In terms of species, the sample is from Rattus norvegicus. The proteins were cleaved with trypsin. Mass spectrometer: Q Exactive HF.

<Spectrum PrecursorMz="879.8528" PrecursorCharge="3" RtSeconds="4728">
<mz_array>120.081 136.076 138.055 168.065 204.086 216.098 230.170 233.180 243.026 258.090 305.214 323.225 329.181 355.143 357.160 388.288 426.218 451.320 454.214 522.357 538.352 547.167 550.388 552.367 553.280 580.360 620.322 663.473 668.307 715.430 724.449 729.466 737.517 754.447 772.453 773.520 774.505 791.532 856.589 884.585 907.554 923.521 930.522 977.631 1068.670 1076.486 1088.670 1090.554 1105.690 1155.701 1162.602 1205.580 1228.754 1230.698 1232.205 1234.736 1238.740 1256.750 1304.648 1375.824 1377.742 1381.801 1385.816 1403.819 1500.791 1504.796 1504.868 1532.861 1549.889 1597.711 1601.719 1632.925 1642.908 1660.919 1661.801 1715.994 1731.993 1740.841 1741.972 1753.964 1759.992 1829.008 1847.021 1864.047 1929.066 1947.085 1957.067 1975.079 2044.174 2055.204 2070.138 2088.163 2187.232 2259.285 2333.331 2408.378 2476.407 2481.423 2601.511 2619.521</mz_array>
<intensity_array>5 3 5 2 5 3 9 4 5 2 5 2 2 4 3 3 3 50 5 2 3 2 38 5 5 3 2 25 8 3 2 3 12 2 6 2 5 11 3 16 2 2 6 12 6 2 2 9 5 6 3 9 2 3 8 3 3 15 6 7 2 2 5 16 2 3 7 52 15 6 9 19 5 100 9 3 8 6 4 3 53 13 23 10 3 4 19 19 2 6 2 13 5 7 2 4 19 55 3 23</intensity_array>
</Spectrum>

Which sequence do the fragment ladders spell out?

In neutral form, the 3+ precursor at m/z 879.8528 has a mass of 2636.537 Da.

Beginning at water plus a proton (19.018), read the y ions from the C-terminus:
y1 451.320: +432.302 = K(+304.21)
y2 550.388: +99.068 = V
y3 663.473: +113.085 = L/I
y4 791.532: +128.059 = Q
y 977.631: +186.099 = a gap (could be W, or S + V, in either order)
y 1105.690: +128.059 = Q
y 1234.736: +129.046 = E
y 1381.801: +147.065 = F
y 1753.964: +372.163 = possibly W + W
What remains between the final y ion and the whole peptide (MH+)? 883.58 = a gap (could be F + K(+304.21), after taking off the terminal +304.21, in either order)

Take a proton (1.007) as the start and read the b series from the N-terminus:
b1 737.517: +736.510 = K(+304.21) with the terminal +304.21
b2 884.585: +147.068 = F
b4 1068.670: +184.085 = a gap (could be P + S, in either order)
b5 1155.701: +87.031 = S
b6 1256.750: +101.049 = T
b7 1403.819: +147.069 = F
b8 1532.861: +129.042 = E
b9 1660.919: +128.058 = Q
b10 1759.992: +99.073 = V
b11 1847.021: +87.029 = S
b12 1975.079: +128.058 = Q
b13 2088.163: +113.084 = L/I
b14 2187.232: +99.069 = V
(MH+ - H2O) less the final b ion: 432.30 = K(+304.21)

Partial sequence: [TMTpro]-K[TMTpro]F(184.085 Da)STFEQVSQLVK[TMTpro]. I and L are not distinguished.

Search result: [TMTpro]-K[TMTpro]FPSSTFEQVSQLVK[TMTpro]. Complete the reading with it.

184.085 Da is PS, whose residues add up to 184.085.
Its calculated mass is 2636.536 Da, and the precursor gives 2636.537.

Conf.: 0.99
Peak assignments: {"451.320": "y(1)", "550.388": "y(2)", "663.473": "y(3)", "791.532": "y(4)", "977.631": "y(6)", "1105.690": "y(7)", "1234.736": "y(8)", "1381.801": "y(9)", "1753.964": "y(13)", "737.517": "b(1)", "884.585": "b(2)", "1068.670": "b(4)", "1155.701": "b(5)", "1256.750": "b(6)", "1403.819": "b(7)", "1532.861": "b(8)", "1660.919": "b(9)", "1759.992": "b(10)", "1847.021": "b(11)", "1975.079": "b(12)", "2088.163": "b(13)", "2187.232": "b(14)", "773.520": "y(4)-H2O", "774.505": "y(4)-NH3", "1088.670": "y(7)-NH3", "1238.740": "b(6)-H2O", "1385.816": "b(7)-H2O", "1642.908": "b(9)-H2O", "1741.972": "b(10)-H2O", "1829.008": "b(11)-H2O", "1957.067": "b(12)-H2O", "2070.138": "b(13)-H2O", "856.589": "a(2)", "1228.754": "a(6)", "1375.824": "a(7)", "1504.868": "a(8)", "1632.925": "a(9)", "1731.993": "a(10)", "1947.085": "a(12)", "216.098": "internal SQ", "329.181": "internal SQL", "120.081": "imm F", "305.214": "intact tag"}